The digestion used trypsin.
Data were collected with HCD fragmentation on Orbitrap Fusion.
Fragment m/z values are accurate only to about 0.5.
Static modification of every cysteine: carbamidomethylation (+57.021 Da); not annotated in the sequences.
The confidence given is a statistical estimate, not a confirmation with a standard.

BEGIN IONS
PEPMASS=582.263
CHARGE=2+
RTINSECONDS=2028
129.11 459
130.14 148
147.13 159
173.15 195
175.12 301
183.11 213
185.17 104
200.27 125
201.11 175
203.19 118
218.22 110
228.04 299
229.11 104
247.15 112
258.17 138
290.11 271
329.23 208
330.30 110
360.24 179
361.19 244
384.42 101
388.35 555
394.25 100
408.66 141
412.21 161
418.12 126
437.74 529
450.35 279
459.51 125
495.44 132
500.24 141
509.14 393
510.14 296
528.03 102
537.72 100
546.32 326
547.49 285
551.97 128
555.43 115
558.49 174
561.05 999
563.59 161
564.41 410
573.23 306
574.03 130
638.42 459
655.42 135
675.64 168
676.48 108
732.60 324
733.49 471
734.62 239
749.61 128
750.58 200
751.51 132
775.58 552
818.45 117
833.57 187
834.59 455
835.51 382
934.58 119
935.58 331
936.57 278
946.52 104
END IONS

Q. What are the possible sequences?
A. [+43.0058]-MDVHEYQAK (85%)

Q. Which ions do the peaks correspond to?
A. 388.35: y6++; 775.58: y6+; 437.74: y7++; 129.11: y1-H2O+; 638.42: y5+; 509.14: y4+; 573.23: precursor-H2O++; 175.12: b1+; 290.11: b2+; 361.19: a3+; 329.23: y3-NH3+; 201.11: y2-NH3+; 147.13: y1+ or a1+; 655.42: b5+; 495.44: y8++; 200.27: y2-H2O+; 818.45: b6+; 218.22: y2+; 946.52: b7+

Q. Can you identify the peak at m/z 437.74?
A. The ion y7++ gives the peak at m/z 437.74; it corresponds to the last 7 residues (VHEYQAK), charge 2+.